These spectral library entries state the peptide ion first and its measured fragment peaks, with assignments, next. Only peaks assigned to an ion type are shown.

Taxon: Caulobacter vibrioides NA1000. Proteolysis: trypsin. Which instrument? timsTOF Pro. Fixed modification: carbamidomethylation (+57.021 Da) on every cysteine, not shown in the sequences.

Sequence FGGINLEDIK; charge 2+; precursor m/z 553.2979
Mz 228.133 ab 47 annotation int(IN)
Mz 244.109 ab 38 annotation b3-H2O
Mz 260.195 ab 225 annotation y2
Mz 262.118 ab 227 annotation b3
Mz 358.161 ab 38 annotation int(LED)
Mz 358.194 ab 34 annotation y3-NH3
Mz 375.224 ab 295 annotation y3
Mz 422.747 ab 47 annotation y7 2+
Mz 472.203 ab 203 annotation int(NLED)
Mz 472.219 ab 187 annotation b5-NH3
Mz 489.254 ab 41 annotation b5
Mz 504.264 ab 386 annotation y4
Mz 617.353 ab 236 annotation y5
Mz 714.366 ab 97 annotation y6-NH3
Mz 731.393 ab 1000 annotation y6
Mz 844.483 ab 220 annotation y7
Mz 901.491 ab 563 annotation y8
Mz 958.518 ab 949 annotation y9
Est. probability: 99%

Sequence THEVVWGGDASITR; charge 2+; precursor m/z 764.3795
Mz 239.111 ab 81 annotation b2
Mz 368.155 ab 197 annotation b3
Mz 389.252 ab 34 annotation y3
Mz 439.231 ab 19 annotation a4
Mz 449.215 ab 28 annotation b4-H2O
Mz 467.223 ab 164 annotation b4
Mz 547.322 ab 43 annotation y5
Mz 566.293 ab 185 annotation b5
Mz 662.344 ab 15 annotation y6
Mz 713.867 ab 19 annotation y13 2+
Mz 752.382 ab 56 annotation b6
Mz 755.882 ab 16 annotation p-NH3 2+
Mz 776.388 ab 190 annotation y8
Mz 962.462 ab 227 annotation y9
Mz 981.433 ab 15 annotation b9
Mz 1061.535 ab 155 annotation y10
Mz 1160.607 ab 18 annotation y11
Mz 1289.665 ab 61 annotation y12
Mz 1527.753 ab 1000 annotation p
Est. probability: 99%

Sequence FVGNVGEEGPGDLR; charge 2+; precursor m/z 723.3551
Mz 219.148 ab 101 annotation a2
Mz 247.142 ab 182 annotation b2
Mz 271.137 ab 180 annotation int(VGN)
Mz 288.203 ab 177 annotation y2
Mz 304.168 ab 62 annotation b3
Mz 401.184 ab 147 annotation b4-NH3
Mz 418.207 ab 208 annotation b4
Mz 489.280 ab 190 annotation a5
Mz 500.250 ab 167 annotation b5-NH3
Mz 517.273 ab 270 annotation b5
Mz 557.268 ab 182 annotation b6-NH3
Mz 557.301 ab 276 annotation y5
Mz 574.303 ab 109 annotation b6
Mz 591.776 ab 49 annotation y12-NH3 2+
Mz 614.324 ab 652 annotation y6
Mz 714.350 ab 132 annotation p-H2O 2+
Mz 743.362 ab 504 annotation y7
Mz 815.342 ab 57 annotation b8-NH3
Mz 832.378 ab 78 annotation b8
Mz 871.403 ab 386 annotation b9-H2O
Mz 889.400 ab 140 annotation b9
Mz 911.415 ab 91 annotation y9-H2O
Mz 929.431 ab 1000 annotation y9
Mz 1028.500 ab 210 annotation y10
Mz 1142.541 ab 78 annotation y11
Mz 1199.564 ab 472 annotation y12
Est. probability: 99%

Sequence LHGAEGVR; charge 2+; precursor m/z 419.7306
Mz 223.152 ab 14 annotation a2
Mz 251.148 ab 106 annotation b2
Mz 315.131 ab 15 annotation int(GAEG)
Mz 331.210 ab 124 annotation y3
Mz 395.166 ab 16 annotation int(HGAE)
Mz 442.238 ab 31 annotation y4-H2O
Mz 443.226 ab 16 annotation y4-NH3
Mz 460.253 ab 58 annotation y4
Mz 531.288 ab 140 annotation y5
Mz 570.294 ab 87 annotation y6-H2O
Mz 571.288 ab 62 annotation y6-NH3
Mz 588.310 ab 1000 annotation y6
Mz 725.367 ab 500 annotation y7
Mz 838.456 ab 50 annotation p
Est. probability: 99%